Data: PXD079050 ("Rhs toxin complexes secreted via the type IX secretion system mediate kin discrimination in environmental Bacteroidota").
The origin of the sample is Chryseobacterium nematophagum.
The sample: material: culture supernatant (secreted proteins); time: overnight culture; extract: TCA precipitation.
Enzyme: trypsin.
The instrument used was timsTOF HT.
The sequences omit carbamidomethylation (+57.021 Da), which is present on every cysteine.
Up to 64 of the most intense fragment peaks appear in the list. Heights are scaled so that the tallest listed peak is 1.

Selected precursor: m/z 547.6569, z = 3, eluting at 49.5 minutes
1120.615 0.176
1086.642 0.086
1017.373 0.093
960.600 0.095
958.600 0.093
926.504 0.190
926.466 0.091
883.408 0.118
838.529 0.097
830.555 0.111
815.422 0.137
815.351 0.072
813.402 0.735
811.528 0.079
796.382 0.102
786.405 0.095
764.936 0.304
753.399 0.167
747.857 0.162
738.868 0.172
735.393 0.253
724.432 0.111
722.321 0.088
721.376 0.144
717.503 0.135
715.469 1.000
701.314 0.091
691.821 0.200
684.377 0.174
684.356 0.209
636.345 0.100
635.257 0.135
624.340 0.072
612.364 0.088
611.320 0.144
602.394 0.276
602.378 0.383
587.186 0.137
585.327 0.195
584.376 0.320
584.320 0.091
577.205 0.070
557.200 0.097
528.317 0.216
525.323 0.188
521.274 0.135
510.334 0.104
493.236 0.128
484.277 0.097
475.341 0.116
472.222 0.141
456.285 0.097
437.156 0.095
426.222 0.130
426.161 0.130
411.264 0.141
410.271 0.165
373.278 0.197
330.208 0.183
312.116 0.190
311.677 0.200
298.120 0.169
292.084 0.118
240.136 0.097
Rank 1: IKENAQELIQTLIK
Posterior probability: 90%
Modifications: none
Chemical formula: C73H129N19O23
Bond coverage: 6 of 13
Protein's organism: Chryseobacterium nematophagum
Precursor neutral mass: 1639.949 Da
Peak labels: 373.278 = y3 | 602.394 = y5 | 715.469 = y6 | 684.377 = b6 | 813.402 = b7 | 926.504 = b8 | 584.320 = b10++ | 584.376 = y5-H2O | 811.528 = y7-NH3 | 796.382 = b7-NH3 | 484.277 = internal QELI